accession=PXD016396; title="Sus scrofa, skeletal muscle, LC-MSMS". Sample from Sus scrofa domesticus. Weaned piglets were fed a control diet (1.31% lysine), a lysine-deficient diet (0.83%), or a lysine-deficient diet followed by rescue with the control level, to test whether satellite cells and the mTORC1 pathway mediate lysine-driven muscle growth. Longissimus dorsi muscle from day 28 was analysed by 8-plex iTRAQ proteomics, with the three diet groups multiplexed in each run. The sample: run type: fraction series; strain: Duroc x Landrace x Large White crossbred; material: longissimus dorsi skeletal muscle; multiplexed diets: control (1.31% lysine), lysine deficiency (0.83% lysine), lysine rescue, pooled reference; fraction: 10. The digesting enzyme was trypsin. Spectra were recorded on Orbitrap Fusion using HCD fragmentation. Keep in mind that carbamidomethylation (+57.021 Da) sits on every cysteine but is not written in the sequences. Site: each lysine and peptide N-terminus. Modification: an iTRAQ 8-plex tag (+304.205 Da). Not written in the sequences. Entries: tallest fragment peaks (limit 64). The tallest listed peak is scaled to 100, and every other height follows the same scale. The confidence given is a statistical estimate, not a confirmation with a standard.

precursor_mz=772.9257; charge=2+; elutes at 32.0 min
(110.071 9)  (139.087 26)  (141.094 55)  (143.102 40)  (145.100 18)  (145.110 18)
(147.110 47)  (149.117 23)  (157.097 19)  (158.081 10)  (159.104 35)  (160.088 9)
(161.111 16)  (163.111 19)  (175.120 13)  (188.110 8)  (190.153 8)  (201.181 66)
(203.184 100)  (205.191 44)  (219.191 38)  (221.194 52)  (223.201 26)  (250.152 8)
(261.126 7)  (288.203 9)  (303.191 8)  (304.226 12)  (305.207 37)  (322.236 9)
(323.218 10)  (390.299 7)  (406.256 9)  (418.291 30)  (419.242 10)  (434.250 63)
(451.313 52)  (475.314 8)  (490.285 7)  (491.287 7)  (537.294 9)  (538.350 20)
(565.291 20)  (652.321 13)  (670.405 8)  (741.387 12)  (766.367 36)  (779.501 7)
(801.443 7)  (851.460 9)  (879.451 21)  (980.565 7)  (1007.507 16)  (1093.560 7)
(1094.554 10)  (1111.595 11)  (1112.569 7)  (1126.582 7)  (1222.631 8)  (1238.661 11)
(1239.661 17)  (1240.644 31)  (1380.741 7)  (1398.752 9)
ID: EMSNLQSK (prob. 99%)
Molecular formula: C51[13C]14H113N17[15N]2O21S
Calculated mass: 1543.8490 Da
Mass error: -7.8 ppm
Matched intensity: 23%
Cleavages seen: 7 of 7
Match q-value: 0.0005
Observed mass: 1543.837 Da
Ions assigned: a1 at 406.256, b1 at 434.250, y1 at 451.313, a2 at 537.294, y2 at 538.350, b2 at 565.291, b3 at 652.321, b4 at 766.367, y4 at 779.501, a5 at 851.460, b5 at 879.451, y6 at 980.565, b6 at 1007.507, b7 at 1094.554, y7 at 1111.595